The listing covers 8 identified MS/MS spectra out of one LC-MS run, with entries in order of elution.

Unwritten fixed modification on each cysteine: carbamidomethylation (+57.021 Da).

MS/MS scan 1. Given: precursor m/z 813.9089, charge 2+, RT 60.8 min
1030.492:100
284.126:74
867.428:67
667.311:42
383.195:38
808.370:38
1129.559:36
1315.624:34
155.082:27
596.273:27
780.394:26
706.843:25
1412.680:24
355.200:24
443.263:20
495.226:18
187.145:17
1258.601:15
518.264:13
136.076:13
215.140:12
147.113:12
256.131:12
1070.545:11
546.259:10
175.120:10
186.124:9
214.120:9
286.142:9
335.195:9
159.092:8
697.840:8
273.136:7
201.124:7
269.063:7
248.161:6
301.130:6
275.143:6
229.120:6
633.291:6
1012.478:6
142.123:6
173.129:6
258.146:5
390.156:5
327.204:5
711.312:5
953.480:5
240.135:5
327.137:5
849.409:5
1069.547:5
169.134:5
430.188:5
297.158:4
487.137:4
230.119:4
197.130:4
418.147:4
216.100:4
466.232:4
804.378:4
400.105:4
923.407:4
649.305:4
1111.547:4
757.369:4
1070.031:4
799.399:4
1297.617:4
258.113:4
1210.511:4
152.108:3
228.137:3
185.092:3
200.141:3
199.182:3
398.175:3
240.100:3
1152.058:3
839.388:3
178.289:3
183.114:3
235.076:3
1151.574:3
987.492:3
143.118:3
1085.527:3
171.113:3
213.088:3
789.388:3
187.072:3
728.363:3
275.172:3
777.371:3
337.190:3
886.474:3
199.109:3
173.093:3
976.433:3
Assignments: {"y9": 1030.492, "internal-PGE": 284.126, "y8": 867.428, "y6": 667.311, "internal-PGEV": 383.195, "y10": 1129.559, "y12": 1315.624, "internal-PG": 155.082, "y5": 596.273, "y7": 780.394, "y13++": 706.843, "y13": 1412.680, "y4": 495.226, "a2": 187.145, "y11": 1258.601, "Y immonium": 136.076, "b2": 215.140, "y1": 147.113, "internal-TPG": 256.131, "internal-PGEVY": 546.259, "internal-GEV": 286.142, "y3": 335.195, "y13-H2O++": 697.840, "internal-SL": 201.124, "y2": 248.161, "internal-EV": 229.120, "internal-PGEVYS": 633.291, "y9-H2O": 1012.478, "internal-SL-CO": 173.129, "y8-H2O": 849.409, "b2-H2O": 197.130, "y6-H2O": 649.305, "y10-H2O": 1111.547, "y14++": 757.369, "y12-H2O": 1297.617, "internal-SL-H2O": 183.114, "internal-TP-CO": 171.113, "internal-GE": 187.072, "internal-TP": 199.109, "internal-AT": 173.093}
Candidates:
1. LTPGEVYSLATCSTK (prob. 99%)
Formula: C70H115N17O25S
Matched intensity: 68%
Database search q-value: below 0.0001
Taxon: Zalophus californianus

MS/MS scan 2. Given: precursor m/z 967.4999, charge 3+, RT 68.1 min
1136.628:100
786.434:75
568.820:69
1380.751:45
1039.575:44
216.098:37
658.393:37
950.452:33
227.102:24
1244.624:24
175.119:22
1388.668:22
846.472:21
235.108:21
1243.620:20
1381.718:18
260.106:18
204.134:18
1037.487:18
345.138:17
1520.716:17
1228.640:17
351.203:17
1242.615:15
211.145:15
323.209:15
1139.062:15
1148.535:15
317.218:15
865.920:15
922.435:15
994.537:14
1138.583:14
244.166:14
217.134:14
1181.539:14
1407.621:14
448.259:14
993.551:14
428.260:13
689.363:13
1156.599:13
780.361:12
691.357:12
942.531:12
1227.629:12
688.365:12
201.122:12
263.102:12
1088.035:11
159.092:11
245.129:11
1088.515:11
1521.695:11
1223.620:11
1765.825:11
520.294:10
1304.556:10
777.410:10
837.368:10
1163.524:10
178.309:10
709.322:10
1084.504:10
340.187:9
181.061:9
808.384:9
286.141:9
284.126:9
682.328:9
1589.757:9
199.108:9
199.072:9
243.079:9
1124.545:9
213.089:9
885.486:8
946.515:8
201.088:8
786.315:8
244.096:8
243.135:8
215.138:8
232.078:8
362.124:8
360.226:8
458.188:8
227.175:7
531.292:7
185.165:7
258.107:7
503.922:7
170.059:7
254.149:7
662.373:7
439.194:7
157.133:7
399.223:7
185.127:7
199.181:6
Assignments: {"y11": 1136.628, "y7": 786.434, "y11++": 568.820, "y13": 1380.751, "y10": 1039.575, "b9": 950.452, "b2": 260.106, "b10": 1037.487, "b15": 1520.716, "internal-PPGV": 351.203, "b18-H2O++": 922.435, "b12": 1181.539, "b14": 1407.621, "internal-PPGVP": 448.259, "y9": 942.531, "y10++": 520.294, "b8": 837.368, "b12-H2O": 1163.524, "internal-PEL": 340.187, "internal-GPE": 284.126, "y3": 360.226, "internal-PGV": 254.149}
Candidates:
1. VCPSHQAGISSGPELPFPPGVPTLDNVK (prob. 99%)
Formula: C129H202N34O40S
Matched intensity: 37%
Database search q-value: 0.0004
Taxon: Zalophus californianus

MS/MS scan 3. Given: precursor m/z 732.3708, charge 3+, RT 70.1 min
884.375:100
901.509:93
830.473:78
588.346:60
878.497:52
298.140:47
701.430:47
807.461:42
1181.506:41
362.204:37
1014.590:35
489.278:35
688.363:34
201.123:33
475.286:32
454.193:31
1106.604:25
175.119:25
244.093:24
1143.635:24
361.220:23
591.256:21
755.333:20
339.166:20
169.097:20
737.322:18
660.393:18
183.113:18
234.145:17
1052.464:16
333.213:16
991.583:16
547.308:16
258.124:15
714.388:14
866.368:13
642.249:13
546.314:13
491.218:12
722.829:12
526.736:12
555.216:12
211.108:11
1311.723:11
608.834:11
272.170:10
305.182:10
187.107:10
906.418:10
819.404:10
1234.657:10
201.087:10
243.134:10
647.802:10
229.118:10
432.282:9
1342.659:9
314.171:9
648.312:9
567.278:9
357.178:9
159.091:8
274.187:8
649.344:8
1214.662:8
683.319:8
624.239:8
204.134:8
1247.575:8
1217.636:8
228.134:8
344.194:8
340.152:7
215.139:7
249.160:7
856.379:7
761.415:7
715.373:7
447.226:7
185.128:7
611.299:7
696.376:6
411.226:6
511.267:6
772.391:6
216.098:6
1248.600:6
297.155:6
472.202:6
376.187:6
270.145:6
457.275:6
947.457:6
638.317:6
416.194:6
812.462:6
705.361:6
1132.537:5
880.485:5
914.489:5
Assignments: {"b9": 884.375, "y8": 901.509, "y7": 830.473, "y5": 588.346, "internal-EPA": 298.140, "y6": 701.430, "b12": 1181.506, "y9": 1014.590, "y4": 489.278, "internal-SL": 201.123, "y1": 175.119, "y10": 1143.635, "y3": 361.220, "b12++": 591.256, "b8": 755.333, "internal-PA": 169.097, "b8-H2O": 737.322, "internal-SL-H2O": 183.113, "b11": 1052.464, "b9-H2O": 866.368, "b7": 642.249, "b10++": 491.218, "b11++": 526.736, "b6": 555.216, "y12": 1311.723, "internal-SV": 187.107, "internal-AE": 201.087, "internal-LE": 243.134, "b13++": 647.802, "internal-AEL": 314.171, "y2": 274.187, "b14++": 683.319, "b7-H2O": 624.239, "internal-VQ": 228.134, "y3-NH3": 344.194, "internal-LE-CO": 215.139, "a9": 856.379, "internal-LA": 185.128, "internal-PAELAE": 611.299, "internal-LEPA": 411.226, "internal-QS": 216.098, "y7-H2O": 812.462}
Candidates:
1. GSDHSASLEPAELAELVQSVR (prob. 99%)
Formula: C92H151N27O35
Matched intensity: 56%
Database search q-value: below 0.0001
Taxon: Zalophus californianus
Looks chimeric with: EVQDLAFLDVVSK, charge 2, m/z 731.90; its peaks: b2 229.118, y2 234.145, y3 333.213, b3 357.178, y4 432.282, b4 472.202, y5 547.308, y6 660.393, y7 807.461, y8 878.497, y9 991.583, y10 1106.604

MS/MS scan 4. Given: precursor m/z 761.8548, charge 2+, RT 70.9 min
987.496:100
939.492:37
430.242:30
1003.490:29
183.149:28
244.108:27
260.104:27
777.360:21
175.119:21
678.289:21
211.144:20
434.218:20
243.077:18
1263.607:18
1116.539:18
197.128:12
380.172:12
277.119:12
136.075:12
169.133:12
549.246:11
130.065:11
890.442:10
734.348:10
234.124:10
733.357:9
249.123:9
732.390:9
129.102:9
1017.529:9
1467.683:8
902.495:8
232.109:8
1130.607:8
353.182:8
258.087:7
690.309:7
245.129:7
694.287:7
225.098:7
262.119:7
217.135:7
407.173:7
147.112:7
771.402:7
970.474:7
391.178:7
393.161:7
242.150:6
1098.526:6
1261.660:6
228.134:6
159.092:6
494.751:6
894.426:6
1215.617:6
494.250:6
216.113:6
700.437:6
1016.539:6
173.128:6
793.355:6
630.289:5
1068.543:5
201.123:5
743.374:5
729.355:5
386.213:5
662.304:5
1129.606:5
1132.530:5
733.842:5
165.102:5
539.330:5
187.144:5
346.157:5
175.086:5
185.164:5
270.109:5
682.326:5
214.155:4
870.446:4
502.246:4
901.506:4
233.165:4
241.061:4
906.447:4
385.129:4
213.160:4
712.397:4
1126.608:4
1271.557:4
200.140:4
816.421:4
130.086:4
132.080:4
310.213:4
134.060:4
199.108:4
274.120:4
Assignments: {"y8": 987.496, "b2": 260.104, "y6": 777.360, "y1": 175.119, "y5": 678.289, "y3": 434.218, "y10": 1263.607, "y9": 1116.539, "y4": 549.246, "y7": 890.442, "a2": 232.109, "b3": 407.173, "y8-NH3": 970.474, "y9-H2O": 1098.526, "W immonium": 159.092, "y8++ isotope": 494.751, "y8++": 494.250, "internal-PLV": 310.213}
Candidates:
1. GW[+15.9949]FEPLVEDMQR (prob. 99%)
Formula: C68H99N17O21S
Matched intensity: 33%
Taxon: Zalophus californianus

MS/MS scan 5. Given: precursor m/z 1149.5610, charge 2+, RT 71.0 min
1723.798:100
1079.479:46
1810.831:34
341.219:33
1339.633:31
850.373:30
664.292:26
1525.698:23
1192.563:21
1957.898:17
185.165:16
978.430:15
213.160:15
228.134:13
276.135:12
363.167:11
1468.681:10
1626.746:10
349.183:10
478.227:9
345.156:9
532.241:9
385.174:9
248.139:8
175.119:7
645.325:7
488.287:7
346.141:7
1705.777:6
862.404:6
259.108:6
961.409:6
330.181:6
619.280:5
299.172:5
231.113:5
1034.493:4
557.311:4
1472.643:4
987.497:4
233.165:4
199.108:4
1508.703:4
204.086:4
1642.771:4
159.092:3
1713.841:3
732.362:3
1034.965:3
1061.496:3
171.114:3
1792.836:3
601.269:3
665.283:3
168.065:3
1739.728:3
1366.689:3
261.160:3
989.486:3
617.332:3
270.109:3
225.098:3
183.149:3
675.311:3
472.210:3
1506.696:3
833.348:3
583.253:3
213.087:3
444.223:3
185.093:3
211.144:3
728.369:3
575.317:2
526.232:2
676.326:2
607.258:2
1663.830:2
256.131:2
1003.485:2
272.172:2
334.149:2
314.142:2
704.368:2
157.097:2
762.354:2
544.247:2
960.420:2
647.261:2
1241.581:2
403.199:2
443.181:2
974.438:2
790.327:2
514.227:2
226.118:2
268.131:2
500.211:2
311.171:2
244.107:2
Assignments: {"y15": 1723.798, "y9": 1079.479, "y16": 1810.831, "b3": 341.219, "y11": 1339.633, "y7": 850.373, "y6": 664.292, "y13": 1525.698, "y10": 1192.563, "y17": 1957.898, "a2": 185.165, "y8": 978.430, "b2": 213.160, "internal-VQ": 228.134, "internal-QF": 276.135, "internal-QFS": 363.167, "y12": 1468.681, "y14": 1626.746, "y3": 349.183, "y4": 478.227, "internal-QFS-H2O": 345.156, "internal-PTGEF": 532.241, "internal-PTGE": 385.174, "internal-QF-CO": 248.139, "y1": 175.119, "internal-PTGEFI": 645.325, "b4": 488.287, "y15-H2O": 1705.777, "y15++": 862.404, "y8-NH3": 961.409, "b5-H2O": 557.311, "internal-FI-CO": 233.165, "internal-PT": 199.108, "W immonium": 159.092, "y18-NH3++": 1034.965, "internal-PT-CO": 171.114, "internal-FI": 261.160, "y7-NH3": 833.348, "internal-SP": 185.093, "b5": 575.317, "internal-PTG": 256.131, "internal-SP-CO": 157.097, "y8-H2O": 960.420, "y6-NH3": 647.261, "internal-WG": 244.107}
Candidates:
1. IVQFSPTGEFITQWGEESSR (prob. 99%)
Formula: C103H152N26O34
Matched intensity: 78%
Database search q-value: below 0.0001
Taxon: Zalophus californianus

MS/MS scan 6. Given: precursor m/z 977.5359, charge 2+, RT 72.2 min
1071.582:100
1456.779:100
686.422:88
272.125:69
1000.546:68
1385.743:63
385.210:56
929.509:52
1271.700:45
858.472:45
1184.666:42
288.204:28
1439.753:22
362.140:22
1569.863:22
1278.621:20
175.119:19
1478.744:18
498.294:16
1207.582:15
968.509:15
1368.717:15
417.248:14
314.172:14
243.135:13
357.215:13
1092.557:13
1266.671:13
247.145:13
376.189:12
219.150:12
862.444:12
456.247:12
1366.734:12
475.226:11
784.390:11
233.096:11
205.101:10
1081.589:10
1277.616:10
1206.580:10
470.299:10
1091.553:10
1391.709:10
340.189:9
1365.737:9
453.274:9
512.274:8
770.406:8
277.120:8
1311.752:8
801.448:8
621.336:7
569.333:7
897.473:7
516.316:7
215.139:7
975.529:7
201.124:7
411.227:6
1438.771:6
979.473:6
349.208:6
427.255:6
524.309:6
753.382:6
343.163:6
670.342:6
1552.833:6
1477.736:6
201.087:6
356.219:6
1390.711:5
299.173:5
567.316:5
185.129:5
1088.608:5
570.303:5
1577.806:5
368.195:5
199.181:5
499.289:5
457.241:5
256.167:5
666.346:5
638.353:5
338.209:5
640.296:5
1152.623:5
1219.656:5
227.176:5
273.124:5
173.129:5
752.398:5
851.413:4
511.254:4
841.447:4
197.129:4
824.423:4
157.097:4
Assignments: {"y11": 1071.582, "y15": 1456.779, "y6": 686.422, "b3": 272.125, "y10": 1000.546, "y14": 1385.743, "b4": 385.210, "y9": 929.509, "y13": 1271.700, "y8": 858.472, "y12": 1184.666, "y2": 288.204, "y15-NH3": 1439.753, "y16": 1569.863, "y1": 175.119, "b5": 498.294, "y14-NH3": 1368.717, "y3": 417.248, "internal-AEL": 314.172, "internal-EL": 243.135, "a4": 357.215, "a5": 470.299, "b8": 770.406, "y7": 801.448, "b6": 569.333, "y4": 516.316, "internal-EL-CO": 215.139, "internal-SL": 201.124, "b16": 1438.771, "internal-AELI": 427.255, "b8-NH3": 753.382, "internal-GDGL": 343.163, "y16-NH3": 1552.833, "internal-AE": 201.087, "internal-ELI": 356.219, "internal-IAN": 299.173, "internal-IA": 185.129, "internal-LI-CO": 199.181, "y4-NH3": 499.289, "internal-LAA": 256.167, "b7-NH3": 666.346, "internal-ELI-H2O": 338.209, "internal-LI": 227.176, "internal-SL-CO": 173.129, "b8-H2O": 752.398, "y8-NH3": 841.447}
Candidates:
1. AAELIANSLAAAGDGLVELR (prob. 99%)
Formula: C84H144N24O29
Matched intensity: 69%
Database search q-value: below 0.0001
Taxon: Zalophus californianus

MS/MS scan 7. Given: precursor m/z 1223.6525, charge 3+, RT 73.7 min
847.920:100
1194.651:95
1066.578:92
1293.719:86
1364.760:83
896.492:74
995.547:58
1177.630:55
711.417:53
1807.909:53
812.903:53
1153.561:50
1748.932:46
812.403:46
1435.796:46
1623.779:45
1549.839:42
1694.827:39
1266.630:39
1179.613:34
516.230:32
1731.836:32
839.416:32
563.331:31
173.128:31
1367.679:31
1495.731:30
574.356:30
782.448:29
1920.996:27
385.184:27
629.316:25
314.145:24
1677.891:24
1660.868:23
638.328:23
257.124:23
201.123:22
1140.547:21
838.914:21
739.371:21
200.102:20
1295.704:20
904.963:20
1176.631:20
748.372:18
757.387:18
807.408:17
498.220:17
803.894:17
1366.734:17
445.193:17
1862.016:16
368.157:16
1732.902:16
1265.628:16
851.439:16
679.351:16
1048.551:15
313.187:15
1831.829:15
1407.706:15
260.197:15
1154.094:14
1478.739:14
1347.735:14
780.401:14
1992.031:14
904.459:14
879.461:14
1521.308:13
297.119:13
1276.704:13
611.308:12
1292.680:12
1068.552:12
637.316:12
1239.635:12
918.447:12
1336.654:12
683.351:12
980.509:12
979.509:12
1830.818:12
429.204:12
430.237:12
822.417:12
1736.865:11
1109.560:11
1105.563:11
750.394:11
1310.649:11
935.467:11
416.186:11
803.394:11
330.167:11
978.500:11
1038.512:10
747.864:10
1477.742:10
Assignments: {"b16++": 847.920, "y11": 1194.651, "y12": 1293.719, "y13": 1364.760, "y8": 896.492, "y9": 995.547, "y11-NH3": 1177.630, "y6": 711.417, "b17": 1807.909, "b15++ isotope": 812.903, "b11": 1153.561, "y17": 1748.932, "b15++": 812.403, "y14": 1435.796, "b15": 1623.779, "y15": 1549.839, "b16": 1694.827, "b12": 1266.630, "b23-H2O++": 1179.613, "b5": 516.230, "b16-NH3++": 839.416, "a2": 173.128, "b13": 1367.679, "b14": 1495.731, "y5": 574.356, "y7": 782.448, "b18": 1920.996, "internal-AQNA": 385.184, "b6": 629.316, "internal-AQN": 314.145, "y16": 1677.891, "y16-NH3": 1660.868, "internal-QQ": 257.124, "b2": 201.123, "b16-H2O++": 838.914, "b14-H2O++": 739.371, "internal-QA": 200.102, "b17++ isotope": 904.963, "y11-H2O": 1176.631, "b14++": 748.372, "b5-H2O": 498.220, "b15-NH3++": 803.894, "b4": 445.193, "y18": 1862.016, "internal-QAI": 313.187, "y2": 260.197, "b14-H2O isotope": 1478.739, "y13-NH3": 1347.735, "b19": 1992.031, "b17++": 904.459, "y8-NH3": 879.461, "y12-NH3": 1276.704, "b6-H2O": 611.308, "b15-H2O++": 803.394, "b3": 330.167, "b14-H2O": 1477.742}
Candidates:
1. SLEDALSQTAHITQQAIIAQNAAVQAVNAHSNILK (prob. 99%)
Formula: C157H262N48O53
Matched intensity: 72%
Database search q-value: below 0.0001

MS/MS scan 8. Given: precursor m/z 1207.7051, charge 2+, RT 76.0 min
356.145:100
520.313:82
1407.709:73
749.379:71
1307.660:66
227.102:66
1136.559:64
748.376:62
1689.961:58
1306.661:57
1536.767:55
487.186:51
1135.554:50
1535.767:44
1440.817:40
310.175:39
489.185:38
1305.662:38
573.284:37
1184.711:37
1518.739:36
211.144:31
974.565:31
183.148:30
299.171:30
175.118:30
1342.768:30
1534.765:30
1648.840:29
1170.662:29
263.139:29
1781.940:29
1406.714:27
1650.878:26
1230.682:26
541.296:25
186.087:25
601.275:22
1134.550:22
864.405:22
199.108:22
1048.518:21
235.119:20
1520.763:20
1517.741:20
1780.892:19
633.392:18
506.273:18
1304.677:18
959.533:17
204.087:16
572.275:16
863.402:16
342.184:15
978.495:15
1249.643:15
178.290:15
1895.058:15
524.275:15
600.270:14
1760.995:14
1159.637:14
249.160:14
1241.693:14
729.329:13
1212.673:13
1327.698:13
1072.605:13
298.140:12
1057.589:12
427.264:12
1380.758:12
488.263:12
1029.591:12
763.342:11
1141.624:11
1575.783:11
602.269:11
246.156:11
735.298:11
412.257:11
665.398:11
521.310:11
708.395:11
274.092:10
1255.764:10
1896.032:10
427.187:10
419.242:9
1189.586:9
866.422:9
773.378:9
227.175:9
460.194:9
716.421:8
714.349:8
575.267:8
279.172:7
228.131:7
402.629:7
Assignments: {"y4": 520.313, "y15": 1689.961, "b14": 1440.817, "y2": 310.175, "y10": 1184.711, "y8": 974.565, "b3": 299.171, "y12": 1342.768, "b12": 1230.682, "b5": 541.296, "b2": 186.087, "y5": 633.392, "internal-PHLSA": 506.273, "b9": 959.533, "internal-PIM": 342.184, "b18": 1895.058, "b5-NH3": 524.275, "y16": 1760.995, "b11": 1159.637, "b12-H2O": 1212.673, "b10": 1072.605, "b11-H2O": 1141.624, "b4": 412.257, "b7-NH3": 708.395, "y11": 1255.764, "internal-IAPH": 419.242}
Candidates:
1. ANLLEIAPHLSAPLPIMLPIYK (prob. 99%)
Formula: C115H188N26O28S
Matched intensity: 25%
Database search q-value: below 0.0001
Taxon: Zalophus californianus

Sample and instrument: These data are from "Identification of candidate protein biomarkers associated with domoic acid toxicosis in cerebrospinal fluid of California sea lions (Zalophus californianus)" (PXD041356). The material is from Zalophus californianus. Sample conditions: material: cerebrospinal fluid; setting: stranded animals in rehabilitation, collected post-mortem. The protease here was trypsin. Instrument | Orbitrap Fusion Lumos.